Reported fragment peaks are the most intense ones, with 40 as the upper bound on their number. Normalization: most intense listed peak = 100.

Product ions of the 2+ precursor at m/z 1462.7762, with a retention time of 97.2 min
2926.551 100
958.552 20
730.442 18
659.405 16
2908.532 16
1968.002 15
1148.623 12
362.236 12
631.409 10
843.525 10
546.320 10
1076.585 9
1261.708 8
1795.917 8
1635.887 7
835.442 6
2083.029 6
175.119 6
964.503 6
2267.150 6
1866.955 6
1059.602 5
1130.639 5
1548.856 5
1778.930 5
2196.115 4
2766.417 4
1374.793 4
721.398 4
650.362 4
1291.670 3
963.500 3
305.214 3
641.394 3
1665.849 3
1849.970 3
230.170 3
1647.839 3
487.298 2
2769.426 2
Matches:
- (+304.21)-GPSIALDTAC(+57.02)SSSLLALQNAYQAIR (very strong)
PTMs: a TMTpro tag on the N-terminus and carbamidomethylation on C10
Elemental formula: C120[13C]7H211N33[15N]2O41S
Theoretical neutral mass: 2923.5398 Da
Error: -0.7 ppm
Share of listed intensity explained: 39%
Backbone bonds with an ion: 15 of 24
Protein match: Fatty acid synthase (Fasn, P12785)
Taxon: Rattus norvegicus
Observed mass: 2923.538 Da
Fragment assignments: 958.55 is b7, 730.44 is b5, 659.41 is b4, 362.24 is b1, 631.41 is a4, 843.53 is b6, 546.32 is b3, 1076.59 is y9, 835.44 is y7, 175.12 is y1, 1059.60 is b8, 1130.64 is b9, 721.40 is y6, 650.36 is y5, 963.50 is y8, 305.21 is cleaved tag, 641.39 is b4-H2O, 487.30 is y4

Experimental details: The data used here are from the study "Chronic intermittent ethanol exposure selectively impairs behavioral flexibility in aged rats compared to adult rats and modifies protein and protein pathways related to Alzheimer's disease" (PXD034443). The sample under study is from Rattus norvegicus. Conditions of this sample: material: hippocampus; time: aged (70 weeks old at start); tmt mix: ethanol gavage and water gavage rats; fraction: 11. Protease for the digest: trypsin. The instrument was Q Exactive HF.